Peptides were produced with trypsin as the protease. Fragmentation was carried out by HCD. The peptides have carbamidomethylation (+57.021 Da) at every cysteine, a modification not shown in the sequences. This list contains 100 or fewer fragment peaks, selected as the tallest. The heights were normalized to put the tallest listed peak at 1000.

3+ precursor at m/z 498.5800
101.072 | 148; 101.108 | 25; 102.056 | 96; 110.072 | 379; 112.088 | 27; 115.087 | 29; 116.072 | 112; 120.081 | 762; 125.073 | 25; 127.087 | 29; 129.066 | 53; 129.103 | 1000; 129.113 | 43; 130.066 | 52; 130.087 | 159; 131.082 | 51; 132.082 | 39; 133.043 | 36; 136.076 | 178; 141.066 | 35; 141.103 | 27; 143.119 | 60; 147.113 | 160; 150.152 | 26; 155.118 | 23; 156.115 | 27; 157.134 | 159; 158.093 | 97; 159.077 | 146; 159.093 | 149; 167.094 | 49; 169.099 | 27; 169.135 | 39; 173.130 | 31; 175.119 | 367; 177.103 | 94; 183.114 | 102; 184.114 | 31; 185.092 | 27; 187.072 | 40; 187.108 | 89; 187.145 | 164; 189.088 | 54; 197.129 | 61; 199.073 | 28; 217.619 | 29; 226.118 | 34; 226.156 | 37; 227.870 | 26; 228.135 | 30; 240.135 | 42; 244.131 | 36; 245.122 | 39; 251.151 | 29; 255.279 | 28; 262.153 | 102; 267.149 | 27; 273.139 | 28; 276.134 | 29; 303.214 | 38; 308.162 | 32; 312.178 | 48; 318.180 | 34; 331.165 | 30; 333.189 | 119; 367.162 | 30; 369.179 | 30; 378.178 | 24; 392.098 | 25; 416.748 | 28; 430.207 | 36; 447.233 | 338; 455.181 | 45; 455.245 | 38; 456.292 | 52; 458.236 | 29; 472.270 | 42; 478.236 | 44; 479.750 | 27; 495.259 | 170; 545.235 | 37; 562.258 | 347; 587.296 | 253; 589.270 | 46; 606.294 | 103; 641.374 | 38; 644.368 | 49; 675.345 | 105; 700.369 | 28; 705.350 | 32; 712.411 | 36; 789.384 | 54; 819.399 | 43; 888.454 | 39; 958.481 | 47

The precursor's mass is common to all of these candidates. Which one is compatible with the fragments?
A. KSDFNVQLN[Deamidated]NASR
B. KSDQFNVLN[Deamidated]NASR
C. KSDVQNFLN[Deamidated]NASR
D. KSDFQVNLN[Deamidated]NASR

It is D, KSDFQVNLN[Deamidated]NASR. Counting the matched b and y ions gives 9 for A, 10 for B, 8 for C and 13 for D.

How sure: 0.90
Fragment matches: immonium F 120.081, y1 175.119, y5 562.258, y4 447.233, immonium Q 101.072, y3 333.189, y6 675.345, b5 606.294, y2 262.153, y1-NH3 158.093, y7 789.384, b5-NH3 589.270, b4 478.236, b7 819.399, immonium R 129.113, y8 888.454, y2-NH3 245.122, y5-NH3 545.235, y4-NH3 430.207, b6 705.350, b3 331.165, b8-NH3^2 458.236, immonium R-NH3 112.088, a1 101.108